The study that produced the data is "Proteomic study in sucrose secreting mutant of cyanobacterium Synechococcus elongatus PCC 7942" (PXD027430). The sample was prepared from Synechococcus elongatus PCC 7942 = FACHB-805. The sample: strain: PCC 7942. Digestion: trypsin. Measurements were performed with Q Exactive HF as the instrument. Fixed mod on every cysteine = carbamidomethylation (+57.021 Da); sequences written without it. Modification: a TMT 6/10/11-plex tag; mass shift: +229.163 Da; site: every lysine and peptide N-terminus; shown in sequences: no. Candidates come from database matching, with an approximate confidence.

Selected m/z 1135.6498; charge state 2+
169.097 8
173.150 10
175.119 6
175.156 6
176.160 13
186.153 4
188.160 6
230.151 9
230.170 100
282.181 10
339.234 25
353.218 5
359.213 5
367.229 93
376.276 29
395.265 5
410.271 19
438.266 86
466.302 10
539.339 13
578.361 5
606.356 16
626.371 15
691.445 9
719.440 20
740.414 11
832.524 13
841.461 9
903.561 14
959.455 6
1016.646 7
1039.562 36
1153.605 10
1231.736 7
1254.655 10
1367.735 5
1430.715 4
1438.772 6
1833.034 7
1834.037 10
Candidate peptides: {"HAPALLALTNPTTNSYK": 0.99}
Molecular formula: C97[13C]8H170N24[15N]2O29
Theoretical neutral mass: 2269.2836 Da
Precursor error: +0.6 ppm
Observed mass: 2269.285 Da
Order not fixed by the main ion series: P3-A4, P11-T12
Marked peaks: 376.276 (y1), 539.339 (y2), 626.371 (y3), 740.414 (y4), 841.461 (y5), 1039.562 (y7), 1153.605 (y8), 1254.655 (y9), 1367.735 (y10), 1438.772 (y11), 1833.034 (y15), 367.229 (b1), 438.266 (b2), 606.356 (b4), 719.440 (b5), 832.524 (b6), 903.561 (b7), 1016.646 (b8), 1231.736 (b10), 339.234 (a1), 410.271 (a2), 578.361 (a4), 691.445 (a5), 169.097 (internal-AP), 282.181 (internal-PAL), 353.218 (internal-APAL), 395.265 (internal-PALL), 466.302 (internal-PALLA), 230.170 (intact tag), 1834.037 (y15 iso1)